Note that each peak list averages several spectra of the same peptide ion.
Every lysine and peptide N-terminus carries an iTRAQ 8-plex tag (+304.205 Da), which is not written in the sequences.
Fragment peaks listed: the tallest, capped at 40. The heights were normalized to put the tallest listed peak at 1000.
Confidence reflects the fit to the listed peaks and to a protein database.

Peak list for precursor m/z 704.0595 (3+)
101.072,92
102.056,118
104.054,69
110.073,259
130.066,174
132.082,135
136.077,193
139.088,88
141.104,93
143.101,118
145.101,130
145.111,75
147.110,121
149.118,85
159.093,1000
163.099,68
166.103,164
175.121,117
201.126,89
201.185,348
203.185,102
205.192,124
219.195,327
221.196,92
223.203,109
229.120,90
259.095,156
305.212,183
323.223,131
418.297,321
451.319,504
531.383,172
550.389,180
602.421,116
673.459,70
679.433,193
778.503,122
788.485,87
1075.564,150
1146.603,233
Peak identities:
451.319	y1
550.389	y2
679.433	y3
778.503	y4
418.297	b1
531.383	b2
602.421	b3
673.459	b4
788.485	b5
1075.564	b8
1146.603	b9
201.126	int(VE-CO)
229.120	int(VE)
102.056	Imm-E
159.093	Imm-W
305.212	whole tag
Hits:
- IIAADN[+0.9840]GDAWVEVK (confidence 0.99)
Modified residues: deamidation on N6
Theoretical neutral mass: 2109.1567 Da
Protein: Chaperone protein DnaK (dnaK, P0A6Y8)
Residues: 93-106
Organism: Escherichia coli
Order not fixed by the main ion series: N6-D8

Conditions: Origin (species): Escherichia coli. Peptides were fragmented with HCD.